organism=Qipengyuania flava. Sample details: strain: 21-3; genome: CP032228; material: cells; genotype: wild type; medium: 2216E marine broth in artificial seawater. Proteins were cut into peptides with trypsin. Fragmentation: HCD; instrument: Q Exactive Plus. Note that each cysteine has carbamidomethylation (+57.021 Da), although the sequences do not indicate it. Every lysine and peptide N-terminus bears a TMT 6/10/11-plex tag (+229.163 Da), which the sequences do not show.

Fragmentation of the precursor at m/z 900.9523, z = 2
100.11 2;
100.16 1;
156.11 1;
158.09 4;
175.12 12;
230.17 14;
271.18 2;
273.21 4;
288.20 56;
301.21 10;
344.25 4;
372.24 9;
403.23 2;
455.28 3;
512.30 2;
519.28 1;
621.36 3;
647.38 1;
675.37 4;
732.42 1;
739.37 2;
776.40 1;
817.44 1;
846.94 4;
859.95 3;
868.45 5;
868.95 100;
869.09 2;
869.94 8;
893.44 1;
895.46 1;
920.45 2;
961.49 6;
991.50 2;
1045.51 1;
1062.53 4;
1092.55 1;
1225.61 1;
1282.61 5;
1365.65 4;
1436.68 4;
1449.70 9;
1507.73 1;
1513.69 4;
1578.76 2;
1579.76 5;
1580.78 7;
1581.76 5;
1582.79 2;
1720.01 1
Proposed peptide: AAM(ox)GYTGSATIEDLR
Reliability: 99%
Formula: C73[13C]4H126N19[15N]O27S; Calculated mass: 1799.8927 Da; Error: -1.4 ppm; Share of listed intensity explained: 79%; Observed mass: 1799.890 Da; Residues whose order the peaks leave open: G7-S8, A9-E12
Peak assignments: y1-NH3 = 158.09, y1 = 175.12, tag ion = 230.17, y2-NH3 = 271.18, a1 = 273.21, y2 = 288.20, b1 = 301.21, a2 = 344.25, b2 = 372.24, y3 = 403.23, b3-CH4SO = 455.28, b4-CH4SO = 512.30, b3 = 519.28, b5-CH4SO = 675.37, b5 = 739.37, y7 = 817.44, parent-CH4SO²⁺ = 868.95, y9 = 961.49, b9-CH4SO = 991.50, y10-NH3 = 1045.51, y10 = 1062.53, b10-CH4SO = 1092.55, y11 = 1225.61, y12 = 1282.61, b13-CH4SO = 1449.70, b13 = 1513.69